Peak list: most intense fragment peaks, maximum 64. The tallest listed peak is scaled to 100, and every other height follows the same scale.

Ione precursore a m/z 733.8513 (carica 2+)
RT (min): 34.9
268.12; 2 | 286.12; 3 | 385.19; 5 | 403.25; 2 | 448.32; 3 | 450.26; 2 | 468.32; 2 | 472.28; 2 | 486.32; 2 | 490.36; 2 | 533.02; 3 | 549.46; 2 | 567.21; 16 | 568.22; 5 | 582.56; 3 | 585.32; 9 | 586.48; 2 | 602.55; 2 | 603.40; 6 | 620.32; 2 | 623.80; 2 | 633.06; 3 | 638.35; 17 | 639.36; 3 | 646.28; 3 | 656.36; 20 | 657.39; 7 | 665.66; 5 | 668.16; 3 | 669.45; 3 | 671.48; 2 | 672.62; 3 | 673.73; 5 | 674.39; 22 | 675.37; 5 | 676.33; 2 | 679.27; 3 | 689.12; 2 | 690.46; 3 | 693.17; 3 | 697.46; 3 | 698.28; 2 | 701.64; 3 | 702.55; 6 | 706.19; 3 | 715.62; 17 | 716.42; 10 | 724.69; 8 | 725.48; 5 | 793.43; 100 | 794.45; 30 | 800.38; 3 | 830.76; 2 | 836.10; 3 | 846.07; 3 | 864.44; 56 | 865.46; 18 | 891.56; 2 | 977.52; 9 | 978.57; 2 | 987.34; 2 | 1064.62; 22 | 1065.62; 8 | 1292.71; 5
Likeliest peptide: DSTVSLAPM(ox)M(ox)NIR
Confidence in the match: 99%
Formula: C59H103N17O22S2
Mass error: -1.7 ppm
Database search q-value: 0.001
Interpreted peaks: 286.12 -> b3-H2O | 403.25 -> b4 | 472.28 -> b5-H2O | 490.36 -> b5 | 533.02 -> y9^2 | 549.46 -> y4 | 582.56 -> y10^2 | 585.32 -> b6-H2O | 586.48 -> b6-H2O+i | 603.40 -> b6 | 633.06 -> y11^2 | 656.36 -> b7-H2O | 657.39 -> b7-H2O+i | 674.39 -> b7 | 675.37 -> b7+i | 679.27 -> y5-NH3 | 724.69 -> precursor-H2O^2 | 793.43 -> y6 | 794.45 -> y6+i | 864.44 -> y7 | 865.46 -> y7+i | 977.52 -> y8 | 978.57 -> y8+i | 1064.62 -> y9 | 1292.71 -> b12

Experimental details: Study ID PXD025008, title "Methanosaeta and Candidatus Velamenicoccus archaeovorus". Experimental condition: run type: fraction series; organism: Methanosaeta and Candidatus Velamenicoccus archaeovorus (enrichment culture); material: cells; medium: methanogenic medium with limonene as carbon source; fraction: gel slice 02. Protein cleavage by trypsin. Measured on LTQ Orbitrap Velos (CID). Fragments were measured at unit resolution, so match them within 0.5 m/z.